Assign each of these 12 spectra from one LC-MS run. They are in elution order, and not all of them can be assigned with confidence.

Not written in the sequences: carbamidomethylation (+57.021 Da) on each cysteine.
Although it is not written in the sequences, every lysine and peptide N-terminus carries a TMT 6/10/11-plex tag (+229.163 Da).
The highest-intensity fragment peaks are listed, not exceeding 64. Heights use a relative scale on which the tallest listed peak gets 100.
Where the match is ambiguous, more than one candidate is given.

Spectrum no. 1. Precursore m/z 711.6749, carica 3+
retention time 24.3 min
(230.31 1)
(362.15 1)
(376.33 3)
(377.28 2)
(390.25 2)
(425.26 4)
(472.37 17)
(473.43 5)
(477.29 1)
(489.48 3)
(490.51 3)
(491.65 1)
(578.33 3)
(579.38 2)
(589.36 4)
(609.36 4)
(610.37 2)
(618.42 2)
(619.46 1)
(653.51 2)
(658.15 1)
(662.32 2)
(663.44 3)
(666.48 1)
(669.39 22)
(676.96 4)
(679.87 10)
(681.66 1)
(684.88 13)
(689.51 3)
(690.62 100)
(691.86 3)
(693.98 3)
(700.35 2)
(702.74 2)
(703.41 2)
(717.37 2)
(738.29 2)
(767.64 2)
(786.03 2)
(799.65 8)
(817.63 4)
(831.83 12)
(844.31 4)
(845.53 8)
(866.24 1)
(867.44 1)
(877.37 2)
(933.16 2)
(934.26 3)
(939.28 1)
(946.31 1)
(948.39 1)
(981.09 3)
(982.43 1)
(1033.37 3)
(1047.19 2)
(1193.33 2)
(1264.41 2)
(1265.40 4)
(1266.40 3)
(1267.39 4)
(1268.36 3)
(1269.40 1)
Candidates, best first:
* M[+15.9949]LVQCM[+15.9949]QDQEHPSIR (confidence 90%)
Modifications: oxidation on M1 and oxidation on M6
Chemical formula: C84[13C]4H146N25[15N]O29S3
Backbone bonds with an ion: 4 of 14
Organism: Homo sapiens
Order not fixed by the main ion series: M1-V3, Q4-D8, Q9-E10, P12-R15
Annotation: 472.37 -> y4, 831.83 -> b11²⁺, 473.43 -> y4 13C, 589.36 -> b3, 609.36 -> y5, 1267.39 -> b8, 1268.36 -> b8 13C, 610.37 -> y5 13C

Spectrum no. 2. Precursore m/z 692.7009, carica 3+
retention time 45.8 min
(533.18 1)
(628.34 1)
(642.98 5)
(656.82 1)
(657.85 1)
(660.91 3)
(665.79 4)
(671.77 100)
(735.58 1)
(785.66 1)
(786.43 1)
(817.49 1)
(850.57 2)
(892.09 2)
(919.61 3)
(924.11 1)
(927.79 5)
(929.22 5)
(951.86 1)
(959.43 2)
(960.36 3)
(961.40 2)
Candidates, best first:
* M[+15.9949]ETQSMYVSELKR (confidence 90%)
* METQSM[+15.9949]YVSELKR (confidence 5%)
The doubt is over which residue is modified.
Modifications: oxidation on M1
Chemical formula: C83[13C]8H152N20[15N]2O28S2
Backbone bonds with an ion: 1 of 12
Organism: Homo sapiens
Order not fixed by the main ion series: M1-Q4, S5-R13
Annotation for the leading candidate: 671.77 -> y9²⁺, 642.98 -> b9-H2O²⁺

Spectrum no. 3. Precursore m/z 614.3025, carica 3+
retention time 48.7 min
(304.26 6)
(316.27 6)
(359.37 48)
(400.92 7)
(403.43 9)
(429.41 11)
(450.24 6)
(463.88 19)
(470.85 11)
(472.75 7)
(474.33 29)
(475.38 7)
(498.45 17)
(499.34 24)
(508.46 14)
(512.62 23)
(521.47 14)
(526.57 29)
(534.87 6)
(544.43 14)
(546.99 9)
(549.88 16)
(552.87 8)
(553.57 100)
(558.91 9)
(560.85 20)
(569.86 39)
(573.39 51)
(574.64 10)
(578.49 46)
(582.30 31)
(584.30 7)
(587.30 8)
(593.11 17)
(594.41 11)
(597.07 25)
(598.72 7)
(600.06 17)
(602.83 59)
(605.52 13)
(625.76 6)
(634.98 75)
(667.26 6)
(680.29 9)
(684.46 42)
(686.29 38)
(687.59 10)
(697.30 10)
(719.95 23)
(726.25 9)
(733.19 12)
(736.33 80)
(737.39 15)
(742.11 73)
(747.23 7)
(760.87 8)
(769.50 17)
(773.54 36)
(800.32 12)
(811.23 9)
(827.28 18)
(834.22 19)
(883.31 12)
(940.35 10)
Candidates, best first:
* M[+15.9949]SSEMETNIVAVER (confidence 65%)
* MSSEM[+15.9949]ETNIVAVER (confidence 25%)
The doubt is over which residue is modified.
Organism: Homo sapiens
Annotation for the leading candidate: 634.98 -> b9²⁺, 573.39 -> y5, 578.49 -> b8²⁺, 684.46 -> b10²⁺, 686.29 -> y6, 474.33 -> y4, 719.95 -> b11²⁺, 834.22 -> b13²⁺, 769.50 -> b12²⁺, 521.47 -> b7²⁺, 733.19 -> y13²⁺, 800.32 -> y7, 940.35 -> b6, 680.29 -> b4, 811.23 -> b5, 400.92 -> y7²⁺, 475.38 -> y4 13C, 304.26 -> y2, 625.76 -> b9-H2O²⁺

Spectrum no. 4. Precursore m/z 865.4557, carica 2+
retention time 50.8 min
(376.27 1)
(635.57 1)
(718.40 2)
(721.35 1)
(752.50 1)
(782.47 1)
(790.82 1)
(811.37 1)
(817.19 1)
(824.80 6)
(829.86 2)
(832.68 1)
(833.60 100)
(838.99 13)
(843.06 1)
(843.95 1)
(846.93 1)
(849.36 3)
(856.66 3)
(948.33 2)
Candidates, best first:
* ETNFQVM[+15.9949]QMK (confidence 75%)
* ETNFQVMQM[+15.9949]K (confidence 15%)
The doubt is over which residue is modified.
Organism: Homo sapiens
Annotation for the leading candidate: 856.66 -> prec-H2O²⁺, 849.36 -> b5

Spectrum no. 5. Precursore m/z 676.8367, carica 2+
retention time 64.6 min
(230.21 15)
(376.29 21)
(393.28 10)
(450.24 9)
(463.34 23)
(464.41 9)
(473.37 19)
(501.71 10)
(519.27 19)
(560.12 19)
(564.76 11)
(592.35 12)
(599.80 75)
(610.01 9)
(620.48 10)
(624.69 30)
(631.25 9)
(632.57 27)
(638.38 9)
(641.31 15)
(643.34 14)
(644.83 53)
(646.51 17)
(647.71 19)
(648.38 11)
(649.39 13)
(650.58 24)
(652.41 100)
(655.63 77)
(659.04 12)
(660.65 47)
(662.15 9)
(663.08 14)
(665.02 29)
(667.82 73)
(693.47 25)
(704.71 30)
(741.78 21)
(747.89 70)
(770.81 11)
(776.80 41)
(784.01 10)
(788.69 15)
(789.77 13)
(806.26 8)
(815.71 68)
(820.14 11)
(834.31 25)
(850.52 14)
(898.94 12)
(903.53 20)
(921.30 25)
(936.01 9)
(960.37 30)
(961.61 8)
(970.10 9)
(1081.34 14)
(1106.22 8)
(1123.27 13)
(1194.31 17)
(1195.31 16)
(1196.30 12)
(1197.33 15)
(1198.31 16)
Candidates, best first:
* AMCIESWAR (confidence 90%)
Modifications: only the fixed ones
Chemical formula: C55[13C]4H94N15[15N]O16S2
Backbone bonds with an ion: 3 of 8
Organism: Homo sapiens
Order not fixed by the main ion series: A1-C3, S6-R9
Annotation: 667.82 -> prec-H2O²⁺, 834.31 -> b5, 921.30 -> y7 or b6, 519.27 -> y4, 592.35 -> b3, 648.38 -> y5

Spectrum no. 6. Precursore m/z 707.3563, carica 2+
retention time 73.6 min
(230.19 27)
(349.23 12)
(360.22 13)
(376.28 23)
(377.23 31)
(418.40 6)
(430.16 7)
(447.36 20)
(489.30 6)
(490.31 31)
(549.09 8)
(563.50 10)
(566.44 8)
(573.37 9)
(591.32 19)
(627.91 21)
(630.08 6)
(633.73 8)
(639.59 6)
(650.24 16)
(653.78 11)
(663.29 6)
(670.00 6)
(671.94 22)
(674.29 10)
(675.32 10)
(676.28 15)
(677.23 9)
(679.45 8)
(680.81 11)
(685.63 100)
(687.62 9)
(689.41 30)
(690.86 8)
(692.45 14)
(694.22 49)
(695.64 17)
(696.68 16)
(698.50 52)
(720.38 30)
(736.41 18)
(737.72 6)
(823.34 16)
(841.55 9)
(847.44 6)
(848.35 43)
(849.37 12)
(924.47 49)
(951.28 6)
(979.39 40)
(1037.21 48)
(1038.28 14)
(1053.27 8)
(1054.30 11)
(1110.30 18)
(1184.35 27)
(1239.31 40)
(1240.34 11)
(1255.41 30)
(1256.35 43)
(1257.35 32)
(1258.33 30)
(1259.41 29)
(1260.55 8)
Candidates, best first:
* FLTEQMMER (confidence 99%)
Modifications: only the fixed ones
Chemical formula: C58[13C]4H101N14[15N]O18S2
Backbone bonds with an ion: 8 of 8
Organism: Homo sapiens
Order not fixed by the main ion series: none
Annotation: 698.50 -> prec-H2O²⁺, 694.22 -> y5, 924.47 -> y7, 1037.21 -> y8, 848.35 -> b5, 1239.31 -> b8, 979.39 -> b6, 377.23 -> b1, 490.31 -> b2, 720.38 -> b4, 591.32 -> b3, 1110.30 -> b7, 823.34 -> y6, 676.28 -> y5-H2O, 1038.28 -> y8 13C, 349.23 -> a1, 849.37 -> b5 13C, 1240.34 -> b8 13C, 563.50 -> a3, 573.37 -> b3-H2O, 677.23 -> y5-H2O 13C, 549.09 -> y4-NH3

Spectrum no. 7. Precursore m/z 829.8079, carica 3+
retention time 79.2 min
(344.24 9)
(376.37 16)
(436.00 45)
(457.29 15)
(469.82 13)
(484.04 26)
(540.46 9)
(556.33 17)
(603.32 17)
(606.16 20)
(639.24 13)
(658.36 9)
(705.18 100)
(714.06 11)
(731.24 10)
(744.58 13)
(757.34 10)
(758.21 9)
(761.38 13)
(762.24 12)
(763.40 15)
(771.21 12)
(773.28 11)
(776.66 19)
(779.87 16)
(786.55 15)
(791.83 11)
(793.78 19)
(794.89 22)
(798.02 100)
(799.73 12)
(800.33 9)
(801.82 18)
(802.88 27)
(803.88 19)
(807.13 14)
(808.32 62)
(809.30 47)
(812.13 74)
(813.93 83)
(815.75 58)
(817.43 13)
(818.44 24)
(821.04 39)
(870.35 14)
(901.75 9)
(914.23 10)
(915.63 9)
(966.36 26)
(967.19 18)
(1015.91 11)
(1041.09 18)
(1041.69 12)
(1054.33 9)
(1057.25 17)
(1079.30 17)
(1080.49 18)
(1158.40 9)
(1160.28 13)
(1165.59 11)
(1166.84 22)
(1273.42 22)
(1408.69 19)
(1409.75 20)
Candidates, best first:
* NLVTGDHIPTPQDLPQRK (confidence 99%)
Modifications: only the fixed ones
Chemical formula: C104[13C]8H185N29[15N]2O32
Backbone bonds with an ion: 8 of 17
Organism: Homo sapiens
Order not fixed by the main ion series: T4-H7, P9-D13, P15-R17
Annotation: 705.18 -> y10²⁺, 436.00 -> y5²⁺, 821.04 -> y12-H2O²⁺, 966.36 -> b7 or y15²⁺, 484.04 -> b7²⁺, 1409.75 -> y10 13C, 1408.69 -> y10, 556.33 -> b3, 376.37 -> y1, 457.29 -> b2, 761.38 -> y11²⁺, 757.34 -> y4, 344.24 -> b1, 540.46 -> b8²⁺

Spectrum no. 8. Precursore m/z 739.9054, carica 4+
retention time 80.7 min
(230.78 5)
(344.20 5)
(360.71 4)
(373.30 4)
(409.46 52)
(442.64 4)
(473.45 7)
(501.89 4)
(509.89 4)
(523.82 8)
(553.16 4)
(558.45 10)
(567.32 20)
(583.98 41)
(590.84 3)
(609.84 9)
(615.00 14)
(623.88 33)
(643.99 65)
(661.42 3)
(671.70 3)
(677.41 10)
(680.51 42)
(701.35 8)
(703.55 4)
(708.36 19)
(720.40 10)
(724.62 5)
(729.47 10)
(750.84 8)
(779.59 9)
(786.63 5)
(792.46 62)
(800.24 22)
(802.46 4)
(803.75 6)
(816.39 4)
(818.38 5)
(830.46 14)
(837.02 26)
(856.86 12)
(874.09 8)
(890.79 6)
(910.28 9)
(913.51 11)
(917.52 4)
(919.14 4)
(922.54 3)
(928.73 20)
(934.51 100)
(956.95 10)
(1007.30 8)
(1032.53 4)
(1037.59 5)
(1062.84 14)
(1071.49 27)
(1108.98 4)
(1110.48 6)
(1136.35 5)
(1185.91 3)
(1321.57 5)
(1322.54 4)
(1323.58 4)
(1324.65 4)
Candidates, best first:
* KGGDQTSLLVVDKETDNMYR (confidence 99%)
Modifications: only the fixed ones
Chemical formula: C119[13C]12H217N30[15N]3O41S
Backbone bonds with an ion: 12 of 19
Order not fixed by the main ion series: G2-D4, V11-K13, E14-D16, Y19-R20
Annotation: 792.46 -> b16³⁺, 800.24 -> y11²⁺, 567.32 -> b7²⁺, 830.46 -> b17³⁺, 856.86 -> y12²⁺, 677.41 -> b13³⁺, 729.47 -> b10²⁺, 720.40 -> b10-H2O²⁺ or b14³⁺, 956.95 -> y14²⁺, 910.28 -> y7-H2O, 1007.30 -> y15²⁺, 874.09 -> b18³⁺, 816.39 -> b4, 1185.91 -> y19²⁺

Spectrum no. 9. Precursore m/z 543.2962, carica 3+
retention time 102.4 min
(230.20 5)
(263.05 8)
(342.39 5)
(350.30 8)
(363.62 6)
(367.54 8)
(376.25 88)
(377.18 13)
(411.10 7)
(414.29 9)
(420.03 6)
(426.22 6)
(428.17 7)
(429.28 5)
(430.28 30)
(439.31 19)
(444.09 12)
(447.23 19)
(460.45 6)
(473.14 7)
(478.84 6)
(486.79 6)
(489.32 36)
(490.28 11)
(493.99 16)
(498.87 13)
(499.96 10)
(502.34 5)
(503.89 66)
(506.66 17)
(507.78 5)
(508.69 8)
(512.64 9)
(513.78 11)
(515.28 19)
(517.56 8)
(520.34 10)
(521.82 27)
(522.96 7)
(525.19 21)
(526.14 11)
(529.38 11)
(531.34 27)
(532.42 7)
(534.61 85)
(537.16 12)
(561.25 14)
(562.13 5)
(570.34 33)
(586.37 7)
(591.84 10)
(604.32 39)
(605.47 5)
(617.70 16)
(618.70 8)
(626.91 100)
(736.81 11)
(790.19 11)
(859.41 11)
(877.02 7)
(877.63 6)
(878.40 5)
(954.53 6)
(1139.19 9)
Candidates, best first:
* WESSASFDLK (confidence 99%)
Modifications: only the fixed ones
Chemical formula: C69[13C]8H116N14[15N]2O22
Backbone bonds with an ion: 6 of 9
Organism: Homo sapiens
Order not fixed by the main ion series: W1-S3, S4-A5
Annotation: 626.91 -> b9²⁺, 376.25 -> y1, 503.89 -> b7-H2O²⁺, 604.32 -> y3, 489.32 -> y2, 570.34 -> b8²⁺, 430.28 -> b6-H2O²⁺, 439.31 -> b6²⁺, 561.25 -> b8-H2O²⁺, 377.18 -> y1 13C, 498.87 -> y7²⁺, 859.41 -> b6-H2O, 790.19 -> b5, 490.28 -> y2 13C, 512.64 -> b7²⁺, 586.37 -> y3-H2O, 420.03 -> y5²⁺, 605.47 -> y3 13C

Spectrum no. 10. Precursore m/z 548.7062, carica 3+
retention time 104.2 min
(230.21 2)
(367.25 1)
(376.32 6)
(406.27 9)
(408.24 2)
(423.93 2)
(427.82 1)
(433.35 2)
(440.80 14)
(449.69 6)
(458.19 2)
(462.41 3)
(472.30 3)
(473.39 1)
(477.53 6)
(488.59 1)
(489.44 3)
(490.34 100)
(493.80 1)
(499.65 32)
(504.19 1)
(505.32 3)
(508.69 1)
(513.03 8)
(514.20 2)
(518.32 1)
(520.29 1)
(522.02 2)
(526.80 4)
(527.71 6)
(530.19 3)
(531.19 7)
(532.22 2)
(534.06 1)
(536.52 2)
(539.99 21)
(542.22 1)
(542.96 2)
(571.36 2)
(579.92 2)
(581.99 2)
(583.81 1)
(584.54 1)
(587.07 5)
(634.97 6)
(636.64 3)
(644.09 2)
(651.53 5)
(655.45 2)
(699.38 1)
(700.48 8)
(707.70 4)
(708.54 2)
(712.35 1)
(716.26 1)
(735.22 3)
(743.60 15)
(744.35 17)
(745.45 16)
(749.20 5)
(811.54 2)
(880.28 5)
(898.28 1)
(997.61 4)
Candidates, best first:
* LEINVLKK (confidence 90%)
Modifications: only the fixed ones
Chemical formula: C68[13C]12H141N14[15N]3O18
Backbone bonds with an ion: 4 of 7
Organism: Homo sapiens
Order not fixed by the main ion series: I3-V5, L6-K7
Annotation: 376.32 -> y1, 634.97 -> b7²⁺, 651.53 -> y7²⁺, 587.07 -> y6²⁺, 472.30 -> b2, 423.93 -> y3²⁺, 473.39 -> b2 13C

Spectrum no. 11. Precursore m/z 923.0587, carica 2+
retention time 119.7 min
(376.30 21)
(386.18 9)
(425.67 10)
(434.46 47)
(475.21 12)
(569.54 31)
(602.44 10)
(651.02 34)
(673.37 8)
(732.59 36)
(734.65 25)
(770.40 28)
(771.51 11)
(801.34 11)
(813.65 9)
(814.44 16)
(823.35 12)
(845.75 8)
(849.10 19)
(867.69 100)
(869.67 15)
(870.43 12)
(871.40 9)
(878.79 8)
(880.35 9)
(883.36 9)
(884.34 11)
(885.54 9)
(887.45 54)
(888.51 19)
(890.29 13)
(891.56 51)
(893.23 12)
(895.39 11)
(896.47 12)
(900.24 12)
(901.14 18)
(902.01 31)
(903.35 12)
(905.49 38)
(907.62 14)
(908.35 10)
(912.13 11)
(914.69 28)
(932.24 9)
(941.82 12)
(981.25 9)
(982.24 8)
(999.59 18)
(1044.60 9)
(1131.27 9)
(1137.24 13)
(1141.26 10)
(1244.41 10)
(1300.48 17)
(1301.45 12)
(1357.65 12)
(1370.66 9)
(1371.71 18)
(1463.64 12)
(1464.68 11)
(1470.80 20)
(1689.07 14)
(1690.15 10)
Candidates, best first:
* GSTPTQISEIIIK (confidence 90%)
Modifications: only the fixed ones
Chemical formula: C77[13C]8H147N17[15N]2O25
Backbone bonds with an ion: 5 of 12
Organism: Homo sapiens
Order not fixed by the main ion series: G1-T3, P4-T5, I7-I10
Annotation: 376.30 -> y1, 896.47 -> b7-H2O, 475.21 -> b3, 801.34 -> b6, 602.44 -> y3, 1044.60 -> y7, 1370.66 -> y10, 673.37 -> b5

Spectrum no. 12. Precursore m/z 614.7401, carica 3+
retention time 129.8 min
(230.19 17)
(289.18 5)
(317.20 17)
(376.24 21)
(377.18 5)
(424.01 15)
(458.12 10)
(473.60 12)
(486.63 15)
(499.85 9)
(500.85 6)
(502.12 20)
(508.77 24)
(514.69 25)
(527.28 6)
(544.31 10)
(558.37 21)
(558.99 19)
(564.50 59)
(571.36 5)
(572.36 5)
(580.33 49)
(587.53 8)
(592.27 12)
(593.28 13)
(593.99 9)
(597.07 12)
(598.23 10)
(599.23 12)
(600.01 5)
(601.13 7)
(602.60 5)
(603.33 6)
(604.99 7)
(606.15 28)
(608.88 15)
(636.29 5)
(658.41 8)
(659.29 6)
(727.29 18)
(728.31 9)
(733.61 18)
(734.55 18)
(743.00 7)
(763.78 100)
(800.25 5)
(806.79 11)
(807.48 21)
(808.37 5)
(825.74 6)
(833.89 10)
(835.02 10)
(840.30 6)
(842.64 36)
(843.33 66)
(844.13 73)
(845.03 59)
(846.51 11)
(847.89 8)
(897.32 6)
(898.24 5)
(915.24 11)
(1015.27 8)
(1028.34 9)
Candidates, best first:
* SPLAELGVLKK (confidence 99%)
Modifications: only the fixed ones
Chemical formula: C77[13C]12H155N16[15N]3O21
Backbone bonds with an ion: 8 of 10
Organism: Homo sapiens
Order not fixed by the main ion series: P2-L3, A4-E5
Annotation: 763.78 -> y10²⁺, 580.33 -> b4-H2O, 376.24 -> y1, 558.37 -> y6²⁺, 502.12 -> y5²⁺, 733.61 -> y2, 727.29 -> b5, 317.20 -> b1, 608.88 -> prec-H2O³⁺, 424.01 -> y3²⁺, 473.60 -> y4²⁺, 846.51 -> y3, 728.31 -> b5 13C, 658.41 -> y8²⁺, 840.30 -> b6, 527.28 -> b3, 897.32 -> b7, 377.18 -> y1 13C, 289.18 -> a1

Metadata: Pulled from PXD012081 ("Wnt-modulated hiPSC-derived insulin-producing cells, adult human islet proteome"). Sample: Homo sapiens. For digestion, trypsin was used. The mass spectrometer used was Orbitrap Fusion, with CID as the fragmentation method. MS2 resolution: low (0.5 m/z tolerance).